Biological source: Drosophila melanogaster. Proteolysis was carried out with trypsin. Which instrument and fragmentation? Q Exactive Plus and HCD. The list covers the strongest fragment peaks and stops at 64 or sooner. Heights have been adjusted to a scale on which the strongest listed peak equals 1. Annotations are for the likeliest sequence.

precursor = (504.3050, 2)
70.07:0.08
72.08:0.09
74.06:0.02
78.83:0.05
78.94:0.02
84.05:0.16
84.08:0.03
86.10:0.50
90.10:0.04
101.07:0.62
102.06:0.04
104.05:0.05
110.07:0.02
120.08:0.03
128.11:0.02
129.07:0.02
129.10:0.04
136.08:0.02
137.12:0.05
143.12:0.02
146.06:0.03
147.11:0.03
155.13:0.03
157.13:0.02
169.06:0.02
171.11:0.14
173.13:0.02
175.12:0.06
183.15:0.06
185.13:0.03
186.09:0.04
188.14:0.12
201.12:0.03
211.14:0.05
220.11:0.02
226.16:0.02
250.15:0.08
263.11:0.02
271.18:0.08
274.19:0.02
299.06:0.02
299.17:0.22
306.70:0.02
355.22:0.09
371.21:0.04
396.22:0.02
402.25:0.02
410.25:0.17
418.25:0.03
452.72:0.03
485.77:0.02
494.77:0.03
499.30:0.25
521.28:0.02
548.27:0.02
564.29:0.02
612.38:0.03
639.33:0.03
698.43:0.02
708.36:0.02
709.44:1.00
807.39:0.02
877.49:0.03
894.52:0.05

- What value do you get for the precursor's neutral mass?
  A neutral mass of 1006.595 Da follows from (m/z − 1.00728) × 2.

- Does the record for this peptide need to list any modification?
  Nope.

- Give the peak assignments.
  175.12 [y1 +R]; 274.19 [y2 +V]; 402.25 [y3 +Q]; 499.30 [y4 +P]; 250.15 [y4++]; 612.38 [y5 +L]; 306.70 [y5++]; 709.44 [y6 +P]; 355.22 [y6++]; 894.52 [y8 +GQ]; 171.11 [b2 +LG]; 299.17 [b3 +Q]; 396.22 [b4 +P]; 877.49 [y8-NH3]; 143.12 [a2]; 271.18 [a3]; 183.15 [int PL-CO]; 186.09 [int GQ]; 211.14 [int PL]; 70.07 [imm. P]; 72.08 [imm. V]; 84.05 [imm. Q-NH3]; 86.10 [imm. L/I]; 101.07 [imm. Q]

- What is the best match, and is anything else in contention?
  LGQPLPQVR
Assignment confidence: 99%
Competing matches: none close

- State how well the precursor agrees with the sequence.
  Expected m/z 504.3035; deviation +3.1 ppm.

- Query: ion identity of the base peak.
  The signal at m/z 709.44 corresponds to y6, namely the last 6 residues (PLPQVR), charge 1+.

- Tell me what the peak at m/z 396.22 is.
  The ion b4 gives the peak at m/z 396.22; it corresponds to the first 4 residues (LGQP), charge 1+.

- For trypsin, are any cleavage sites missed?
  Count: 0.